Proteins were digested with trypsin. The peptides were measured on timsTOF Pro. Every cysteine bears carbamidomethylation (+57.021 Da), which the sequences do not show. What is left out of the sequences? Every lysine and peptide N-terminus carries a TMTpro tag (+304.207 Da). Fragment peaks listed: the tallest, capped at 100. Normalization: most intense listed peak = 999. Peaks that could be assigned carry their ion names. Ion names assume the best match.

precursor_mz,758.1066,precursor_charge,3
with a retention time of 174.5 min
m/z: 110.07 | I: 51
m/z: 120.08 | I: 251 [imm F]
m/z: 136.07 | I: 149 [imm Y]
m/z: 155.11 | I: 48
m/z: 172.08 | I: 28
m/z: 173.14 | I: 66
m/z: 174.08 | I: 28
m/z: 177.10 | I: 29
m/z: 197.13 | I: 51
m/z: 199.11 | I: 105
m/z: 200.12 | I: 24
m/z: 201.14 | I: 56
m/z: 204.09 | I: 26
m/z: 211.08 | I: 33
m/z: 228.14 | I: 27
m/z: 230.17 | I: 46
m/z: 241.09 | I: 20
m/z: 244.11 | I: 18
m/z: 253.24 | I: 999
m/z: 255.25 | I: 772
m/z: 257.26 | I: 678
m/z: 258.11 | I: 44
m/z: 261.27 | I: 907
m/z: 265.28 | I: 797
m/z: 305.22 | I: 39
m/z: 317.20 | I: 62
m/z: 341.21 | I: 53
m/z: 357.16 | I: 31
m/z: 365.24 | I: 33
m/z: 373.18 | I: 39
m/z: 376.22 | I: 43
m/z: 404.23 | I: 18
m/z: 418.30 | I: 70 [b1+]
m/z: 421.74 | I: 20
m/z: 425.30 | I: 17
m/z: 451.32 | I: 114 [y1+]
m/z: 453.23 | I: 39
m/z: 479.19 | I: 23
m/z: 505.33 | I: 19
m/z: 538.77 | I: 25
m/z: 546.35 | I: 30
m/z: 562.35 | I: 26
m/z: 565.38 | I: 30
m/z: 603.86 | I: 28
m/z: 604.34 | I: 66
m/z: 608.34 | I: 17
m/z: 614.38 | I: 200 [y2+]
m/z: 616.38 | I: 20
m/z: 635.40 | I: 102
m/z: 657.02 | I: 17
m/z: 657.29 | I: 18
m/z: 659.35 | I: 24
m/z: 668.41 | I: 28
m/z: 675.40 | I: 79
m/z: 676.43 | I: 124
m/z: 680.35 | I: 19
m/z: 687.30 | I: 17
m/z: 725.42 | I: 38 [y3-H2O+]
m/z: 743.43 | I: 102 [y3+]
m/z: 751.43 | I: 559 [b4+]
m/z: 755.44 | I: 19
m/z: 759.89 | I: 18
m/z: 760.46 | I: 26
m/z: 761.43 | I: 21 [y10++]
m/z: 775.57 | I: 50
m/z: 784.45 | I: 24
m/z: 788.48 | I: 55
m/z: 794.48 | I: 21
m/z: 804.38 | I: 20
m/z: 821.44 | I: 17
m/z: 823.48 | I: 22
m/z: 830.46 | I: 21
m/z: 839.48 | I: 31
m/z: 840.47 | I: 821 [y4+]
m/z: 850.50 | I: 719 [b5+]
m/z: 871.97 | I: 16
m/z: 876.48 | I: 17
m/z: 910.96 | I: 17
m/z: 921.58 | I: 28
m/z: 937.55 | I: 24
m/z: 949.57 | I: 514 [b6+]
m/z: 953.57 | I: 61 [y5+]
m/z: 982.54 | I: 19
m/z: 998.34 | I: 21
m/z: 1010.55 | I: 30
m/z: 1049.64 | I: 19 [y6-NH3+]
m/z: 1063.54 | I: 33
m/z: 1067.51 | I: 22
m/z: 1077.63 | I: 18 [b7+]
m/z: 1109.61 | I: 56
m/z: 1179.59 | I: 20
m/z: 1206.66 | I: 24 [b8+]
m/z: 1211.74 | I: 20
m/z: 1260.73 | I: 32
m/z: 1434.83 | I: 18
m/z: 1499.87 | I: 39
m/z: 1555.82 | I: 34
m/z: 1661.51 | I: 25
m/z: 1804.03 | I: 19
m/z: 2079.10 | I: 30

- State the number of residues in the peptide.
  14 residues.

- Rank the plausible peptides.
  LFADVVQELLPEYK
ID confidence: high, 99%

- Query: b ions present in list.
  b1, b4, b5, b6, b7 and b8.

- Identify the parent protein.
  DNA replication licensing factor MCM7 (Mcm7, A0A8C2MVH8), residues 76 to 89.